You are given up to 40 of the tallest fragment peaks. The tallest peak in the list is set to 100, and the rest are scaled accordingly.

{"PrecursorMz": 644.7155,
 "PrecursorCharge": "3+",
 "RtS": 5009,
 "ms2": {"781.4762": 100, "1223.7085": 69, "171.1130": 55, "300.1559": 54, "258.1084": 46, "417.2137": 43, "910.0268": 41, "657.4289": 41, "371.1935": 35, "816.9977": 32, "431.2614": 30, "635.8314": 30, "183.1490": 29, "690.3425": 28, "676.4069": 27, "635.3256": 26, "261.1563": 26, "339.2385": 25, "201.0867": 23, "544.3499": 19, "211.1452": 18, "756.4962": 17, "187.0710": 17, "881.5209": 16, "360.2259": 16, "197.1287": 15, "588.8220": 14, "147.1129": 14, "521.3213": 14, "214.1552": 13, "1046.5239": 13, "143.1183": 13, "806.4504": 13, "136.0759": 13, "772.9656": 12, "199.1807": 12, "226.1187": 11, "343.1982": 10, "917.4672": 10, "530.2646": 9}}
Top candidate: LGEAPIKPQGNAVLIAVNK, 0.99
Modified residues: none
Calculated monoisotopic mass: 1931.1204 Da
Mass error: +2.2 ppm
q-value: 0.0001
Protein match: U3 small nucleolar RNA-associated protein 12 (DIP2, Q12220)
Organism: Saccharomyces cerevisiae
Stretches of unproven order: P5-I6, P8-A12
Ion assignments: 147.1129 (y1), 261.1563 (y2), 360.2259 (y3), 431.2614 (y4), 544.3499 (y5), 657.4289 (y6), 756.4962 (y7), 1223.7085 (y12), 676.4069 (y13^2), 781.4762 (y15^2), 816.9977 (y16^2), 881.5209 (y17^2), 910.0268 (y18^2), 171.1130 (b2), 300.1559 (b3), 371.1935 (b4), 588.8220 (b12^2), 343.1982 (y3-NH3), 772.9656 (y15-NH3^2), 143.1183 (a2), 183.1490 (internal PI-CO), 187.0710 (internal GE), 201.0867 (internal EA), 211.1452 (internal PI), 226.1187 (internal PQ), 258.1084 (internal GEA), 339.2385 (internal PIK)

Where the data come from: Sample: Saccharomyces cerevisiae. The proteins were cleaved with trypsin. The fragmentation method was HCD, and the measurements were made on Q Exactive.